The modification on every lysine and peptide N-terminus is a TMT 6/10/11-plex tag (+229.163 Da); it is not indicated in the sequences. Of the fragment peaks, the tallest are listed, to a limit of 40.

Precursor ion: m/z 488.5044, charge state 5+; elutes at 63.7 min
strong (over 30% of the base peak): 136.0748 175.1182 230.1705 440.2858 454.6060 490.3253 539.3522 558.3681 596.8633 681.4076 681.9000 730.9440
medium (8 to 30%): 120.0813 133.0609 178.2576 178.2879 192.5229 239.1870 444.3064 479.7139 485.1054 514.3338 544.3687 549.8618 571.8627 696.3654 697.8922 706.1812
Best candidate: RKTVTAMDVVYALKR - 99%
PTMs: only the fixed ones
Molecular formula: C101[13C]12H195N26[15N]3O27S
Error: +1.8 ppm
Organism: Homo sapiens
Neutral mass: 2437.486 Da
Cleavage: one end was not made by the enzyme
Order not shown by the fragments: R1-T5, Y11-K14
Fragment matches: 136.0748 imm. Y, 175.1182 y1, 230.1705 cleaved tag, 440.2858 y5²⁺, 454.6060 b8³⁺, 485.1054 p-NH3⁵⁺, 514.3338 b5-NH3²⁺, 539.3522 y7²⁺, 549.8618 b6-NH3²⁺, 558.3681 b6²⁺, 596.8633 y8²⁺, 681.4076 b8²⁺, 697.8922 y10²⁺, 730.9440 b9²⁺

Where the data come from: Species in the dataset: Homo sapiens and Rattus norvegicus. Digestion protease: Arg-C. Instrument = Orbitrap Fusion Lumos; fragmentation = HCD.